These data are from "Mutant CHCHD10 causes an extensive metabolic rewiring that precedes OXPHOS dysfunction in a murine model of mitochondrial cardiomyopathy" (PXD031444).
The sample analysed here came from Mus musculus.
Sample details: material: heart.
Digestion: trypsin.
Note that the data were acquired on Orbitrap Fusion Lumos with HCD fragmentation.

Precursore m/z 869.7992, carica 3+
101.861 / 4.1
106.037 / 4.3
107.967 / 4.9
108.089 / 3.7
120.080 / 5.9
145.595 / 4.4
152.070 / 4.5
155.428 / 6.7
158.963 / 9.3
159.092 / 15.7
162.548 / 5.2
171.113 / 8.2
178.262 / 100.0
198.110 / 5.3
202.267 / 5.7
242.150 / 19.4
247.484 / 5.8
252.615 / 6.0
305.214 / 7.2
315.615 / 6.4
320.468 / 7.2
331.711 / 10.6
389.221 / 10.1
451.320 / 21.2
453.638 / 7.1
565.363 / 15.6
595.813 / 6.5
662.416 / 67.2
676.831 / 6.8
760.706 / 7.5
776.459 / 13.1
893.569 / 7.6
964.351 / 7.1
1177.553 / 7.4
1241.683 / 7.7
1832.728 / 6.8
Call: GLAFIQDPDGYWIEILNPNK(tmtpro) (confidence 0.90)
Modified residues: a TMTpro tag on K20 | Calculated monoisotopic mass: 2606.3705 Da | Error: +2.0 ppm | Bond coverage: 8 of 19 | From protein: Lactoylglutathione lyase (Glo1, Q9CPU0) | Organism: Mus musculus | Order taken from the database: G1-L2, I5-Y11, W12-L16
Interpreted peaks: 451.320 -> y1, 565.363 -> y2, 662.416 -> y3, 331.711 -> y3++, 776.459 -> y4, 171.113 -> b2, 242.150 -> b3, 389.221 -> b4, 1177.553 -> b11, 120.080 -> immonium F, 159.092 -> immonium W, 305.214 -> cleaved tag